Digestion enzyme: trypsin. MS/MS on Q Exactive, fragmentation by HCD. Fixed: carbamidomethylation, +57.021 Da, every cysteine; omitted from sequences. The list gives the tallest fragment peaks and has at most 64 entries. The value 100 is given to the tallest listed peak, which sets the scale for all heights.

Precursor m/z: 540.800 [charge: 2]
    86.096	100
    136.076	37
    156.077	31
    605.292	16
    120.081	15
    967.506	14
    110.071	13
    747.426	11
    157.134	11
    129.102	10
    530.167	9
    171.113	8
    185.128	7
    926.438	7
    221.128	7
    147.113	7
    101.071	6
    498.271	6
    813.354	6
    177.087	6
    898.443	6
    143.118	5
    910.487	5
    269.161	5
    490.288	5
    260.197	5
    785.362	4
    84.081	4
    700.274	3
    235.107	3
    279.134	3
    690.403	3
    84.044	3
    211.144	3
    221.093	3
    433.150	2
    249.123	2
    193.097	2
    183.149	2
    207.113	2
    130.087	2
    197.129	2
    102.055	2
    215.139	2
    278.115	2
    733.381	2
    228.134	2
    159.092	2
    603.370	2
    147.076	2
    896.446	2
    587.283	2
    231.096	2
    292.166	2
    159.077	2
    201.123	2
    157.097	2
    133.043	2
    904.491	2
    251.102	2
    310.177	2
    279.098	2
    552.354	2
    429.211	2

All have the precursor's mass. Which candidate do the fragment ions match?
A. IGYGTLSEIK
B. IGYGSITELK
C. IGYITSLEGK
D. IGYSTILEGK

B, i.e. IGYGSITELK. The number of matched b and y ions is 7 for A, 9 for B, 5 for C and 5 for D.

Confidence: 0.99
Matched peaks:
| m/z | ion |
|---|---|
| 84.044 | Imm-E-H2O |
| 84.081 | Imm-K-NH3 |
| 86.096 | Imm-L/I |
| 102.055 | Imm-E |
| 129.102 | y1-H2O |
| 130.087 | y1-NH3 |
| 136.076 | Imm-Y |
| 143.118 | a2 |
| 147.113 | y1 |
| 171.113 | b2 |
| 193.097 | int GY-CO |
| 197.129 | int IT-H2O |
| 201.123 | int SI |
| 215.139 | int IT |
| 221.093 | int GY |
| 231.096 | int TE |
| 260.197 | y2 |
| 278.115 | int GYG |
| 490.288 | y4 |
| 603.370 | y5 |
| 690.403 | y6 |
| 747.426 | y7 |
| 910.487 | y8 |
| 967.506 | y9 |